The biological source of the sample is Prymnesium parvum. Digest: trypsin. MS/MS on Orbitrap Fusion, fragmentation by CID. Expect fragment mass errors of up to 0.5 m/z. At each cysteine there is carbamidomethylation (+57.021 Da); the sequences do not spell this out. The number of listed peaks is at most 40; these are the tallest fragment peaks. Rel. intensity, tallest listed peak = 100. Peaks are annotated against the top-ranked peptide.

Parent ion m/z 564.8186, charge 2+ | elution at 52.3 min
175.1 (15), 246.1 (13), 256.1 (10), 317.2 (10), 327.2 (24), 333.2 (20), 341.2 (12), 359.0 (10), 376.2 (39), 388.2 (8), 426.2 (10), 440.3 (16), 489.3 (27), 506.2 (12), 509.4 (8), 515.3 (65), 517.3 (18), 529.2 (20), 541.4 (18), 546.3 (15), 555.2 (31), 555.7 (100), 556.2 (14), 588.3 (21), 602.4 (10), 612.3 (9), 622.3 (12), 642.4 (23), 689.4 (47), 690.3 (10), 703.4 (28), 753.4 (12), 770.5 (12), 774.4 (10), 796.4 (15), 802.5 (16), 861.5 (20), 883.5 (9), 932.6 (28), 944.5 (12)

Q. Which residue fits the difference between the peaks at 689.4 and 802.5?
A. Measured gap 113.1 versus residue mass 113.1: a match to leucine or isoleucine (L/I).

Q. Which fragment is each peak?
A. 175.1 is y1 +R, 246.1 is y2 +A, 317.2 is y3 +A, 388.2 is y4 +A, 517.3 is y5 +E, 588.3 is y6 +A, 689.4 is y7 +T, 802.5 is y8 +L, 944.5 is y10 +AA, 256.1 is b3 +LAA, 327.2 is b4 +A, 440.3 is b5 +L, 541.4 is b6 +T, 612.3 is b7 +A, 883.5 is b10 +EAA, 555.7 is p-H2O++, 690.3 is y7 13C

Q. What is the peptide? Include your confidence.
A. LAAALTAEAAAR
Confidence in the match: 99%

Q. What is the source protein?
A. NAD(P)(+)--arginine ADP-ribosyltransferase (AB1Y20_016448, A0AB34IFX3), residues 284 to 295.